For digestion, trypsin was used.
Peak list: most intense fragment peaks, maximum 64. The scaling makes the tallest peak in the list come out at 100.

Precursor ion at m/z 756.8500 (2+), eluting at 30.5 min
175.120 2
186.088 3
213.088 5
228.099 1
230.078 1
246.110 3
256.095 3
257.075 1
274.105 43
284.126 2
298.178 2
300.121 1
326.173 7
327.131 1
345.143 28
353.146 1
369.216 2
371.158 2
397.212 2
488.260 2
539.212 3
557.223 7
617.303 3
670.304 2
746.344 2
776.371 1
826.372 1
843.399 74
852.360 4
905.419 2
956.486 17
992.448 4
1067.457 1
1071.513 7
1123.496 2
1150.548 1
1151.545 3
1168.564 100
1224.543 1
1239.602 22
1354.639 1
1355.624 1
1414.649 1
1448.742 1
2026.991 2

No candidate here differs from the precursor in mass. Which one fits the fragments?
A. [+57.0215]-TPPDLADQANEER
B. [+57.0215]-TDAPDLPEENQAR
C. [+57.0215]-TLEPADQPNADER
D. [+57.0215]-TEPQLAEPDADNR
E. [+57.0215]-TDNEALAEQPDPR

Best fit: B

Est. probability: 85%
Assigned peaks: 175.120 (y1), 213.088 (PD internal), 246.110 (a2), 256.095 (b2-H2O), 274.105 (b2), 284.126 (DAP internal), 326.173 (PDL internal), 327.131 (b3-H2O), 345.143 (b3), 397.212 (APDL internal), 488.260 (y4), 539.212 (b5-H2O), 557.223 (b5), 617.303 (y5), 670.304 (b6), 746.344 (y6), 826.372 (y7-NH3), 843.399 (y7), 956.486 (y8), 1071.513 (y9), 1150.548 (y10-H2O), 1151.545 (y10-NH3), 1168.564 (y10), 1239.602 (y11), 1354.639 (y12)